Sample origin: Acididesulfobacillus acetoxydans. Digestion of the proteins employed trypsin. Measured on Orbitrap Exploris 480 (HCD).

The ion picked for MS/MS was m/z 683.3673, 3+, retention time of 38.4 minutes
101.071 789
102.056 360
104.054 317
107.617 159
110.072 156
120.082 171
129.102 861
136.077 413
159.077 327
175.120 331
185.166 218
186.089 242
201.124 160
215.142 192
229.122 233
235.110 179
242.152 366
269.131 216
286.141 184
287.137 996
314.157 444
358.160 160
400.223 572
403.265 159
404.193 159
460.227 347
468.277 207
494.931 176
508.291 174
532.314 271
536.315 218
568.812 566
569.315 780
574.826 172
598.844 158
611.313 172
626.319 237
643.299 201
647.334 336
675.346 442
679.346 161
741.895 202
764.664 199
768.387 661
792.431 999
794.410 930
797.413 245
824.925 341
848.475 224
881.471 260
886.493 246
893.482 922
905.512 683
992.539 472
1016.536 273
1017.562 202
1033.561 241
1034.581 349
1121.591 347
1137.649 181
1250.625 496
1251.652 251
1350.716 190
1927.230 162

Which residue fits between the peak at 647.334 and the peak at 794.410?
A residue mass of 147.068, that of phenylalanine (F), matches the observed gap of 147.076.

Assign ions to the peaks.
y4 403.265
y5 +E 532.314
y6 +D 647.334
y7 +F 794.410
y8 +V 893.482
y9 +V 992.539
y10 +E 1121.591
y11 +E 1250.625
y12^2 +V 675.346
y14^2 +GE 768.387
y15^2 +I 824.925
y16^2 +L 881.471
b2 +TG 159.077
b3 +Q 287.137
b4 +L 400.223
y1-H2O 129.102
b3-H2O 269.131
int(GEV) 286.141
int(EVE) 358.160
Imm-Q 101.071
Imm-E 102.056
Imm-F 120.082

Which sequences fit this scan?
TGQLIGEVEEVVFDEKAGK - 90%

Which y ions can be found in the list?
y4, y5, y6, y7, y8, y9, y10, y11, y12, y14, y15 and y16.

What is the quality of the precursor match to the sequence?
The error is +16.0 ppm relative to the theoretical m/z of 683.3564.

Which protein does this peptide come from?
PRC-barrel domain protein (DEACI_1394, A0A8S0XBC6), residues 102 to 120.

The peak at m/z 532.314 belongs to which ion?
The signal at m/z 532.314 is annotated y5: the last 5 residues (EKAGK), charge 1+.